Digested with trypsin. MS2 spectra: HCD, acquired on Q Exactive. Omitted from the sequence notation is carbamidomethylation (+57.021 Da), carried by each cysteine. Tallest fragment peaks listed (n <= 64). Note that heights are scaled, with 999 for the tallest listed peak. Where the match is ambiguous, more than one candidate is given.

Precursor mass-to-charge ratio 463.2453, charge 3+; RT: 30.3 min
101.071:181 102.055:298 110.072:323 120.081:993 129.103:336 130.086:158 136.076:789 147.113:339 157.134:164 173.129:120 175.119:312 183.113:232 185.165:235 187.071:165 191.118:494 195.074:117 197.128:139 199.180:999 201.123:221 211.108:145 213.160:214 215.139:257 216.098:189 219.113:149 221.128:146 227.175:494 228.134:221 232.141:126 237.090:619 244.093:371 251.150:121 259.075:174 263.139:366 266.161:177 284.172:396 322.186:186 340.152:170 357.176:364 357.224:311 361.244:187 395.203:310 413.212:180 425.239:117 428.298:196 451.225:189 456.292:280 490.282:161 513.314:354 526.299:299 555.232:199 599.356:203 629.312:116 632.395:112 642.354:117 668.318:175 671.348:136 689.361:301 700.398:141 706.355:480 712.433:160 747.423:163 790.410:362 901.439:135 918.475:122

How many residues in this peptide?
11 residues long.

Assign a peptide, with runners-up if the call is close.
- LNELQTYIEHK (99%)

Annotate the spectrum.
imm. Y = 136.076 | y2 = 284.172 | b3 = 357.176 | y6 = 790.410 | y1 = 147.113 | y1-H2O = 129.103 | imm. H = 110.072 | y3-H2O = 395.203 | y5 = 689.361 | y4 = 526.299 | imm. E = 102.055 | b2 = 228.134 | y7-NH3(2+) = 451.225 | imm. Q = 101.071 | y3 = 413.212 | y2-H2O = 266.161 | b3-NH3 = 340.152 | y1-NH3 = 130.086 | b2-NH3 = 211.108 | y5-H2O = 671.348 | y7-NH3 = 901.439 | y7 = 918.475 | y10-NH3(2+) = 629.312

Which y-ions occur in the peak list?
y1, y2, y3, y4, y5, y6 and y7.

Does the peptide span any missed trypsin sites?
No, none.